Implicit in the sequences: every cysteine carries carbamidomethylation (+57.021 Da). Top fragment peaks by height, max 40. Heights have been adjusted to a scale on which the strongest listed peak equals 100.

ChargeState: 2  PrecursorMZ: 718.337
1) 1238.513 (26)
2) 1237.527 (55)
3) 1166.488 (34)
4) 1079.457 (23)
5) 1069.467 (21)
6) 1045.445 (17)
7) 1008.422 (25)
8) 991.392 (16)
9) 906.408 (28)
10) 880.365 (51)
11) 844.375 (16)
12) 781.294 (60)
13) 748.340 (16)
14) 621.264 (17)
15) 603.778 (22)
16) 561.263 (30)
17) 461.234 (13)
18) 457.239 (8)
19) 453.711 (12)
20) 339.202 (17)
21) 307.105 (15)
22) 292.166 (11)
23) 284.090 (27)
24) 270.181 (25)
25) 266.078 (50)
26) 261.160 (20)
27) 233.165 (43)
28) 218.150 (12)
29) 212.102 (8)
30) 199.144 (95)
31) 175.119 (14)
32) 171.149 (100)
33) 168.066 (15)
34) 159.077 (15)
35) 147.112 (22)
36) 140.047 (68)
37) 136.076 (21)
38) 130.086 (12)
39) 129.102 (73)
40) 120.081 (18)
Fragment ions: 147.112: y1 +K; 218.150: y2 +A; 461.234: y5 +GDA; 621.264: y6 +C; 781.294: y7 +C; 880.365: y8 +V; 1008.422: y9 +Q; 1079.457: y10 +A; 1166.488: y11 +S; 1237.527: y12 +A; 199.144: b2 +VV; 270.181: b3 +A; 129.102: y1-H2O; 130.086: y1-NH3; 991.392: y9-NH3; 339.202: b4-H2O; 171.149: a2; 159.077: internal AS
Sequence: VVASAQVCCGDAAK
Probability correct: 0.99
Modifications: only the fixed ones | Elemental formula: C57H98N18O21S2 | Calculated monoisotopic mass: 1434.6595 Da | Intensity explained: 57% | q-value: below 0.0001 | Source protein: Fibronectin type-III domain-containing protein (NEMVEDRAFT_v1g59990, A7RNY4) | Location: 274-287 | Taxon: Nematostella vectensis | Neutral mass: 1434.659 Da

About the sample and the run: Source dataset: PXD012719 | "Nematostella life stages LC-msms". Sample source (organism): Nematostella vectensis. The proteins underwent trypsin digestion. Acquisition details: instrument Q Exactive, fragmentation HCD.